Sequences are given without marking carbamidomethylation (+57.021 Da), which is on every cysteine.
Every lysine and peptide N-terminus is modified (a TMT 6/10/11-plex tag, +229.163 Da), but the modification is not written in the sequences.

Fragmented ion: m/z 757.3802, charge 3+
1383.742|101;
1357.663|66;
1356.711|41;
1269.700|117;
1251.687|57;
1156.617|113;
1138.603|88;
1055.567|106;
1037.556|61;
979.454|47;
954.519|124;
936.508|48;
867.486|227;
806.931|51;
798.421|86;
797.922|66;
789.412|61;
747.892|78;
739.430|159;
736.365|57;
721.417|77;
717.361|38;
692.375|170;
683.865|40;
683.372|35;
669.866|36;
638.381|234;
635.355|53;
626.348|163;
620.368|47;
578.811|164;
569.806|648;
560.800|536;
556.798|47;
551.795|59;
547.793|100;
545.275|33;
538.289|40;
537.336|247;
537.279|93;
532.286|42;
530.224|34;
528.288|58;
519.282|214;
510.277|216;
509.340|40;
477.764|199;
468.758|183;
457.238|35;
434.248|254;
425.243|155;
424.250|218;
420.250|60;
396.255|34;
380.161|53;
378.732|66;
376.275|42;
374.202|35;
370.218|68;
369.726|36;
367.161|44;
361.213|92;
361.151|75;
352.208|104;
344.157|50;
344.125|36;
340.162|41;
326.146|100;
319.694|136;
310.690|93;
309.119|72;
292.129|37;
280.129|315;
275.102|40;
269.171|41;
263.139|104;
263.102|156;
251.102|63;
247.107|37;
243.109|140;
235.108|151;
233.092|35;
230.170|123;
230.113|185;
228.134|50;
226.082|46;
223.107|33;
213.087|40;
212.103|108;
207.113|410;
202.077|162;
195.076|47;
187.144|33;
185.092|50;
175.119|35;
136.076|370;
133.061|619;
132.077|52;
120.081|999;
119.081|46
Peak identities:
* 133.06 = y1
* 280.13 = y2
* 367.16 = y3
* 530.22 = y4
* 424.25 = b2
* 537.34 = b3
* 269.17 = b3^2+
* 638.38 = b4
* 319.69 = b4^2+
* 739.43 = b5
* 370.22 = b5^2+
* 867.49 = b6
* 434.25 = b6^2+
* 954.52 = b7
* 477.76 = b7^2+
* 1055.57 = b8
* 528.29 = b8^2+
* 1156.62 = b9
* 578.81 = b9^2+
* 1269.70 = b10
* 635.36 = b10^2+
* 1383.74 = b11
* 692.38 = b11^2+
* 806.93 = b13^2+
* 263.10 = y2-NH3
* 620.37 = b4-H2O
* 310.69 = b4-H2O^2+
* 721.42 = b5-H2O
* 361.21 = b5-H2O^2+
* 425.24 = b6-H2O^2+
* 936.51 = b7-H2O
* 468.76 = b7-H2O^2+
* 1037.56 = b8-H2O
* 519.28 = b8-H2O^2+
* 1138.60 = b9-H2O
* 569.81 = b9-H2O^2+
* 1251.69 = b10-H2O
* 626.35 = b10-H2O^2+
* 683.37 = b11-H2O^2+
* 683.87 = b11-NH3^2+
* 747.89 = b12-NH3^2+
* 797.92 = b13-H2O^2+
* 798.42 = b13-NH3^2+
* 396.26 = a2
* 509.34 = a3
* 207.11 = internal SF-CO
* 212.10 = internal TQ-H2O
* 223.11 = internal YS-CO
* 228.13 = internal LN
* 230.11 = internal TQ
* 233.09 = internal YS-H2O
* 235.11 = internal SF
* 243.11 = internal NQ
* 251.10 = internal YS
* 292.13 = internal QY
* 326.15 = internal NQT-H2O
* 344.16 = internal NQT
* 457.24 = internal TLNQ
* 120.08 = Imm-F
* 136.08 = Imm-Y
* 230.17 = intact tag
Best candidate: GHLTTQSTTLNQTQYSFN (confidence 0.99)
Modifications: only the fixed ones; Theoretical neutral mass: 2269.1178 Da; Precursor mass error: +0.4 ppm; Explained intensity: 76%; Bond coverage: 15 of 17; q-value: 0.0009; Neutral mass: 2269.119 Da; Stretches of unproven order: G1-H2, Q12-T13

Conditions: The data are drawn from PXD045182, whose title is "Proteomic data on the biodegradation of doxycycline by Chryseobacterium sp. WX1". organism=Chryseobacterium sp. P567. Experimental condition: strain: WX1; material: cells; time: 24 h; medium: doxycycline degradation medium. Proteolytic enzyme: trypsin. Recorded with HCD fragmentation (instrument: Orbitrap Exploris 480).